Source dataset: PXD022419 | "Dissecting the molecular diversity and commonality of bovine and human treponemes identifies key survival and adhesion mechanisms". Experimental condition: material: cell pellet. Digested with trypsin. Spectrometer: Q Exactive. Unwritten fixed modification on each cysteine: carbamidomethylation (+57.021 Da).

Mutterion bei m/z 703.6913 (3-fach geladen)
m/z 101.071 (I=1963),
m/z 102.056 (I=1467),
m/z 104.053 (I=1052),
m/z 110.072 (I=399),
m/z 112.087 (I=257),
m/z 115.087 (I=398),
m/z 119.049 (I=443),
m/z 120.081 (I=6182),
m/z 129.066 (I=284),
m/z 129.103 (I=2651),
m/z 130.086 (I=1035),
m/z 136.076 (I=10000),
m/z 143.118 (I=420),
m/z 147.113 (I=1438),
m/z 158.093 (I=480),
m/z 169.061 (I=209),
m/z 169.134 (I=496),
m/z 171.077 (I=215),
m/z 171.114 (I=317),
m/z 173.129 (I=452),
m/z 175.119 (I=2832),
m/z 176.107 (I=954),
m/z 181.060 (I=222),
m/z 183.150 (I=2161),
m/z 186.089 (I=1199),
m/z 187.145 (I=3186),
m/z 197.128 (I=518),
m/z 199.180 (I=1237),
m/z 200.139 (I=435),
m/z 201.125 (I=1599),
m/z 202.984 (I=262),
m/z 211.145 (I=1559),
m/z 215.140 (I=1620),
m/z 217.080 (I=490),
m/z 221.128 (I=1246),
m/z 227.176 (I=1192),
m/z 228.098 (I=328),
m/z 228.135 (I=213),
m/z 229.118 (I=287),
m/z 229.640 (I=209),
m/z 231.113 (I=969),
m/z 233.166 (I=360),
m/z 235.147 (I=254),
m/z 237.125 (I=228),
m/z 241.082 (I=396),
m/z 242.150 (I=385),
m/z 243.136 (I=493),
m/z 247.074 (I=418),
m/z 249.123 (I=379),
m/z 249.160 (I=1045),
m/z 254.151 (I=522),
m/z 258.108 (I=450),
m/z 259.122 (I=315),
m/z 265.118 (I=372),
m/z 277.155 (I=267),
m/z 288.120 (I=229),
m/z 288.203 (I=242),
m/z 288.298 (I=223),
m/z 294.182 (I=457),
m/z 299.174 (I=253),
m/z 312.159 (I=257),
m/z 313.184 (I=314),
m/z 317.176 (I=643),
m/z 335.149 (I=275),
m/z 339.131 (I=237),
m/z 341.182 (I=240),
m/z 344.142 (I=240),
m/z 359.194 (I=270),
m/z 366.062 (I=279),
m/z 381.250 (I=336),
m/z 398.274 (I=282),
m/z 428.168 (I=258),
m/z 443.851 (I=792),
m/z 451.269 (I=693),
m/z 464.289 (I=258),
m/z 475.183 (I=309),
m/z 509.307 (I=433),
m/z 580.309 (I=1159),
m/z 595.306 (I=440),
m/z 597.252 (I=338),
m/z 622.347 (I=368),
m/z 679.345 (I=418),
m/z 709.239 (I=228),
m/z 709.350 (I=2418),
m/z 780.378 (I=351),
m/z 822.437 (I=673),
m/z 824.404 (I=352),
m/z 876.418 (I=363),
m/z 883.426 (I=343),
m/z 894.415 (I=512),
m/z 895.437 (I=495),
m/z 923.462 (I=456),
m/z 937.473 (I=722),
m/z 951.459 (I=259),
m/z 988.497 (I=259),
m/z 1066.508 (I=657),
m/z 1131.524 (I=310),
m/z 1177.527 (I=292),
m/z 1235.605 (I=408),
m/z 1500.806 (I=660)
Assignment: GVPLLGQYSQEDLEEYIR
Assignment confidence: 99%
Not ruled out: none
PTMs: none; Chemical formula: C94H145N23O32; Calculated monoisotopic mass: 2108.0426 Da; Intensity explained: 36%; Cleavages seen: 9 of 17; Protein match: Uncharacterized protein (HMPREF9195_01175, A0AA87NQY7); Position in protein: 310-327; Stretches of unproven order: G1-P3, L4-Q10
Peak labels:
m/z 101.071: Imm-Q
m/z 102.056: Imm-E
m/z 112.087: Imm-R-NH3
m/z 129.103: a2
m/z 136.076: Imm-Y
m/z 158.093: y1-NH3
m/z 175.119: y1
m/z 254.151: b3
m/z 288.203: y2
m/z 299.174: LGQ internal
m/z 381.250: PLLG internal
m/z 451.269: y3
m/z 509.307: PLLGQ internal
m/z 580.309: y4
m/z 709.350: y5
m/z 822.437: y6
m/z 937.473: y7
m/z 1066.508: y8
m/z 1177.527: y9-NH3